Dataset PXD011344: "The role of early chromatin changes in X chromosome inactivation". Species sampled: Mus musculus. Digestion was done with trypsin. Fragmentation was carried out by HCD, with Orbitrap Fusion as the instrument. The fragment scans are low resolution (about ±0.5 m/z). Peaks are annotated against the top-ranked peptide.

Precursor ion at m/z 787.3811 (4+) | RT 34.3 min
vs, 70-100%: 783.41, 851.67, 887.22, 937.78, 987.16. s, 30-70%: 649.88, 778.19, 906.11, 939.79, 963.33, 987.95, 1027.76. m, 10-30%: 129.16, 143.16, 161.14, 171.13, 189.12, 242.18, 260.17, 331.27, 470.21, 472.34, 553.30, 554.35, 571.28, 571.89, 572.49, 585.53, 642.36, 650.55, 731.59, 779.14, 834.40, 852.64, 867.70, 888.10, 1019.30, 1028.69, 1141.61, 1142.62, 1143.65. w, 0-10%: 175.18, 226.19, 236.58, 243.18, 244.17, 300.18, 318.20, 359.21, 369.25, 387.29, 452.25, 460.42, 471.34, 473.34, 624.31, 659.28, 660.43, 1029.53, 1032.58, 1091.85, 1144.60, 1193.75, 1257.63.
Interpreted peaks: 175.18 -> y1, 472.34 -> y4, 236.58 -> y4++, 585.53 -> y5, 1257.63 -> y12, 624.31 -> y18+++, 1027.76 -> y20++, 1091.85 -> y21++, 1193.75 -> y23++, 867.70 -> y25+++, 906.11 -> y26+++, 939.79 -> y27+++, 963.33 -> y28+++, 987.16 -> y29+++, 189.12 -> b2, 260.17 -> b3, 331.27 -> b4, 244.17 -> y2-H2O, 171.13 -> b2-H2O, 242.18 -> b3-H2O, 161.14 -> a2, 473.34 -> y4 M+1
Putative IDs: {"STAATDVN(deam)GFKPSGSENPKNNGNSADLPLSR": "55%", "STAATDVNGFKPSGSEN(deam)PKNNGNSADLPLSR": "10%", "STAATDVNGFKPSGSENPKNN(deam)GNSADLPLSR": "10%"}
The fragments leave the site open.
Measured neutral mass: 3145.495 Da